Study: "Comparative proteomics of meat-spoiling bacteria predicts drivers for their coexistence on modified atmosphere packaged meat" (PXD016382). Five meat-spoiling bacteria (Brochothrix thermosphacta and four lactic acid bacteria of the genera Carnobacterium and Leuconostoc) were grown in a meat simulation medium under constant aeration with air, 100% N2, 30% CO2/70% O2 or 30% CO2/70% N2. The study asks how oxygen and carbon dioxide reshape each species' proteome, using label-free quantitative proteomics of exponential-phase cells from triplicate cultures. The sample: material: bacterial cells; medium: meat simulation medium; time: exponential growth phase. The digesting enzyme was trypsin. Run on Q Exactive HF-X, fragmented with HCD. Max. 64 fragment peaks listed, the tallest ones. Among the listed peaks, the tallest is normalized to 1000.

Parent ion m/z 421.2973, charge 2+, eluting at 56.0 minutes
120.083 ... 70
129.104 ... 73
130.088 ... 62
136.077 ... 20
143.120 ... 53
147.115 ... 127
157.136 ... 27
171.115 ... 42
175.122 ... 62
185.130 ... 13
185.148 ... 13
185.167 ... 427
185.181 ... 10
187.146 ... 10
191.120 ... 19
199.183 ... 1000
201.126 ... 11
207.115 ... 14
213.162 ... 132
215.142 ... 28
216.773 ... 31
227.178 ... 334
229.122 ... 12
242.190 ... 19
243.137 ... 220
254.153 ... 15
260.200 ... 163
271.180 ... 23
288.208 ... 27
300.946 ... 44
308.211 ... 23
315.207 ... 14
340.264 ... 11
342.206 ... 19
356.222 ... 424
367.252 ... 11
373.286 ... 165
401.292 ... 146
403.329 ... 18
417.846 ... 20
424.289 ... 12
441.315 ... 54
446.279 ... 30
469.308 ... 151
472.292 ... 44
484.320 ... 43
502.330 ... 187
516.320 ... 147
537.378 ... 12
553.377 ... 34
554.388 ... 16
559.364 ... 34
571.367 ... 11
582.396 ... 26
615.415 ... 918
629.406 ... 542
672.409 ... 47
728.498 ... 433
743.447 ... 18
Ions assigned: 129.104 (y1-H2O) | 130.088 (y1-NH3) | 147.115 (y1) | 199.183 (a2) | 215.142 (LE-CO internal) | 227.178 (b2) | 242.190 (y2-H2O) | 243.137 (LE internal) | 260.200 (y2) | 308.211 (y5^2) | 340.264 (b3) | 356.222 (ILE internal) | 373.286 (y3) | 441.315 (a4) | 469.308 (b4) | 484.320 (y4-H2O) | 502.330 (y4) | 582.396 (b5) | 615.415 (y5) | 728.498 (y6)
Ranking:
1. LILEIIK: 0.75
2. LLIELIK: 0.20
I/L variants: identical fragment masses.
Neutral mass: 840.580 Da